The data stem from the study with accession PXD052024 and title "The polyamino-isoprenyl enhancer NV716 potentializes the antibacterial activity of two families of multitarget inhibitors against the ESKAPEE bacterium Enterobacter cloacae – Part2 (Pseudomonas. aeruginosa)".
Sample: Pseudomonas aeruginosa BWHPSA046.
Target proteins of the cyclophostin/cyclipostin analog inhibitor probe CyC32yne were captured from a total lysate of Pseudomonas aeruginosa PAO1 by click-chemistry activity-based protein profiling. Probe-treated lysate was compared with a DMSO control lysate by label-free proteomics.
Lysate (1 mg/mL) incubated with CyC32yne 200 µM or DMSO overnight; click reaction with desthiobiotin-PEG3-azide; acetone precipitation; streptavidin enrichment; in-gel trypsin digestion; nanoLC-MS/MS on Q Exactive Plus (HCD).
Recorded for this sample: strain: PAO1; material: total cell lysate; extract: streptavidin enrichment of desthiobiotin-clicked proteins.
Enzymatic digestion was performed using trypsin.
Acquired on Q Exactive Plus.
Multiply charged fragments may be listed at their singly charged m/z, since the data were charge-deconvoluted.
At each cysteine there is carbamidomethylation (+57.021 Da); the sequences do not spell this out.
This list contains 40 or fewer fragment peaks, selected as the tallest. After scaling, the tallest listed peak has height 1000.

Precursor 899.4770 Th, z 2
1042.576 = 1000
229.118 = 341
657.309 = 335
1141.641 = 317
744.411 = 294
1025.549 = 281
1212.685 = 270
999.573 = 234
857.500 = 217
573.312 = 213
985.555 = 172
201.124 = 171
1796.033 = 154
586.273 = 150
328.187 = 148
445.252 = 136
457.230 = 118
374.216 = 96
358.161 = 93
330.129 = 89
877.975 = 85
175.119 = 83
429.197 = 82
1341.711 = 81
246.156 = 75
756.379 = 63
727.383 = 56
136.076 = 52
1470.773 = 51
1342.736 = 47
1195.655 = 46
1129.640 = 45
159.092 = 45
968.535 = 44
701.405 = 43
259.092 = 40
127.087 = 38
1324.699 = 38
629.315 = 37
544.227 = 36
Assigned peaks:
y1: 175.119
a2: 201.124
b2: 229.118
y2: 246.156
internal EE: 259.092
b3: 328.187
internal EEA: 330.129
internal VEE: 358.161
y3: 374.216
internal VEEA: 429.197
y4: 445.252
b4: 457.230
y5: 573.312
b5: 586.273
a6: 629.315
b6: 657.309
y6-NH3: 727.383
y6: 744.411
b7: 756.379
y7: 857.500
y8-NH3: 968.535
y8: 985.555
y9-NH3: 1025.549
y9: 1042.576
y10: 1141.641
y11-NH3: 1195.655
y11: 1212.685
y12-NH3: 1324.699
y13: 1470.773
Leading candidate: DIVEEAVGQIK[+43.0058]QAQAR
Confidence: 0.90
Chemical formula: C75H128N24O27; Precursor error: +0.8 ppm; Matched intensity: 85%; Cleavages seen: 14 of 15; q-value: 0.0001; Observed mass: 1796.939 Da; Order not fixed by the main ion series: D1-I2